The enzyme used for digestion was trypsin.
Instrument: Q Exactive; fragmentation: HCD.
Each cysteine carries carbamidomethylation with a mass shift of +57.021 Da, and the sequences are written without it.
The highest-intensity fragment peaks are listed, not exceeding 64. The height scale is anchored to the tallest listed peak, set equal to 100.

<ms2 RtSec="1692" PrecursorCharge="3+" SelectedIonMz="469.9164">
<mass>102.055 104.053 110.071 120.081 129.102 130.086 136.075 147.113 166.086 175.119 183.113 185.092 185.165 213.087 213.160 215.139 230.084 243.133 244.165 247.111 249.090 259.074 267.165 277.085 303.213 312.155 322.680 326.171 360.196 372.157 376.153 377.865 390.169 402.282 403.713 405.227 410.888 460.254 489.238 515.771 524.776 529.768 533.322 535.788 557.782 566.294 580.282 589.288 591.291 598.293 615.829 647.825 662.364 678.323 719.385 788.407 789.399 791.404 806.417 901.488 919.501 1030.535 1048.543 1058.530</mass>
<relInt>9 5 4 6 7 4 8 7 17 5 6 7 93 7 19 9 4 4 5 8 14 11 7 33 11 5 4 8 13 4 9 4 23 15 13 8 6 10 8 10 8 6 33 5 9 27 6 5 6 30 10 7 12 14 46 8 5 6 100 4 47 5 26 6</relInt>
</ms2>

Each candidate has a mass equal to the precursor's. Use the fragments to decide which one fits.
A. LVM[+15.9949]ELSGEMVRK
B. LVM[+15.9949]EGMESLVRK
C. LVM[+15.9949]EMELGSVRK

Answer: A, LVM[+15.9949]ELSGEMVRK. b and y ions that find a matching peak: 18 for A, 12 for B and 12 for C.

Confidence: almost certain
Peak annotations: imm(E) at 102.06; imm(M) at 104.05; y1-H2O at 129.10; y1-NH3 at 130.09; y1 at 147.11; a2 at 185.17; b2 at 213.16; internal-EL-CO at 215.14; internal-EL at 243.13; internal-VM[+15.9949] at 247.11; internal-M[+15.9949]E-CO at 249.09; internal-M[+15.9949]E-H2O at 259.07; y4²⁺ at 267.17; internal-M[+15.9949]E at 277.09; y2 at 303.21; y5-H2O²⁺ at 322.68; b3 at 360.20; internal-M[+15.9949]EL-H2O at 372.16; internal-VM[+15.9949]E at 376.15; internal-M[+15.9949]EL at 390.17; y3 at 402.28; y7²⁺ at 403.71; y8²⁺ at 460.25; b4 at 489.24; y9-H2O²⁺ at 515.77; y9²⁺ at 524.78; y4 at 533.32; y10-CH4SO²⁺ at 566.29; y10-H2O²⁺ at 589.29; y10²⁺ at 598.29; y11-CH4SO²⁺ at 615.83; y11²⁺ at 647.83; y5 at 662.36; y6 at 719.39; y7-H2O at 788.41; y7 at 806.42; y8-H2O at 901.49; y8 at 919.50; y9-H2O at 1030.54; y9 at 1048.54